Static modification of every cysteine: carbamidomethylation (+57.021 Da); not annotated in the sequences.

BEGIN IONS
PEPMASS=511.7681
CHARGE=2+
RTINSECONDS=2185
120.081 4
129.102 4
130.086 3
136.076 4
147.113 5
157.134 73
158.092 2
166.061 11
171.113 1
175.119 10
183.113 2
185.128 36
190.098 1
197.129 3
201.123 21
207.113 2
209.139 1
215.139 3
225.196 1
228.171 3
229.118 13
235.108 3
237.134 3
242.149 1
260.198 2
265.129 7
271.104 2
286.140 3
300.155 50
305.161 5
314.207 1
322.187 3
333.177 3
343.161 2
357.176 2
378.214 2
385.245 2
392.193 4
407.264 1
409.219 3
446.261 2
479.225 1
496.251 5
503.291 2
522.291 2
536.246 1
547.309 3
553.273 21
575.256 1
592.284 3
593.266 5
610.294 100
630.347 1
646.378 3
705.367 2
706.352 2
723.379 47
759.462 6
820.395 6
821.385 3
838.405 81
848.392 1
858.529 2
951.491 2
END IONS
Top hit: ALDLGGSSFR
Certainty: almost certain, 99%
Modifications: none; Mass error: +2.3 ppm; Cleavages seen: 9 of 9; Protein: Hexokinase-1 (HK1, P19367); Location: 82-91; Species: Homo sapiens
Assigned peaks: 120.081 is immonium F, 157.134 is a2, 158.092 is y1-NH3, 171.113 is int. LG, 175.119 is y1, 185.128 is b2, 201.123 is int. LD-CO, 207.113 is int. SF-CO, 229.118 is int. LD, 235.108 is int. SF, 286.140 is int. DLG, 300.155 is b3, 305.161 is y2-NH3, 322.187 is y2, 343.161 is int. DLGG, 392.193 is y3-NH3, 409.219 is y3, 479.225 is y4-NH3, 496.251 is y4, 536.246 is y5-NH3, 553.273 is y5, 592.284 is y6-H2O, 593.266 is y6-NH3, 610.294 is y6, 705.367 is y7-H2O, 706.352 is y7-NH3, 723.379 is y7, 820.395 is y8-H2O, 821.385 is y8-NH3, 838.405 is y8, 951.491 is y9

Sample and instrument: The analysed material came from Homo sapiens. The sample: clinical group: histologically normal; time: adult; material: monocytes; extract: basic reversed-phase peptide fractionation; method: basic reversed-phase fractionation, LTQ Orbitrap Elite; fraction: 14. Fragmentation = HCD.